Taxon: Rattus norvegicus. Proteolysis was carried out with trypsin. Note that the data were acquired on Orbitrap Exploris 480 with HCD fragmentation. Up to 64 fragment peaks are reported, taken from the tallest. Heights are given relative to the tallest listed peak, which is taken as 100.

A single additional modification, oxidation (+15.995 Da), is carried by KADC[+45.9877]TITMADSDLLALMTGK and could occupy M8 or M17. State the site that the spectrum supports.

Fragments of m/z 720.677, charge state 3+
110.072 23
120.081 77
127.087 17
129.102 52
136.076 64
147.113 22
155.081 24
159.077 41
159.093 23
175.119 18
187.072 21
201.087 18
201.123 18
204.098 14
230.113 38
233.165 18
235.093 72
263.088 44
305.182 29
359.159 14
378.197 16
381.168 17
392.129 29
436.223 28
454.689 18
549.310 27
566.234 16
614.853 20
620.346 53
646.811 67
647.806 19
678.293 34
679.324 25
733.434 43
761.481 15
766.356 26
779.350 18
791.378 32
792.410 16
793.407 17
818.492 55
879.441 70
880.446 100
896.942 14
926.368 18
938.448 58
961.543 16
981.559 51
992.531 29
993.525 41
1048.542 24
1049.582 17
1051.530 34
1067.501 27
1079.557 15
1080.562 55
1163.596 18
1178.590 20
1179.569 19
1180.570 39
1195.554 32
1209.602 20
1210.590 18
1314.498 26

The site of modification is M8; the peptide is KADC[+45.9877]TITM[+15.9949]ADSDLLALMTGK. Looking at y4+ at 436.223, y6+ at 620.346 and y7+ at 733.434, the match is with M8, not with M17.

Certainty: secure
Peak annotations: y1+ at 147.113 | y3+ at 305.182 | y4+ at 436.223 | y5+ at 549.310 | y6+ at 620.346 | y7+ at 733.434 | y9+ at 961.543 | y11+ at 1163.596 | b6+ at 678.293 | b7+ at 779.350 | b8+ at 926.368 | b12+ at 1314.498 | y1-H2O+ at 129.102 | b7-H2O++ at 381.168 | b8-H2O++ at 454.689
Probable second peptide in the scan: C[+45.9877]LGELIC[+45.9877]TLNAAK, 2+, precursor 720.84. Ions: b2+ at 263.088 | y7+ at 766.356 | y8+ at 879.441 | y9+ at 992.531 | y11+ at 1178.590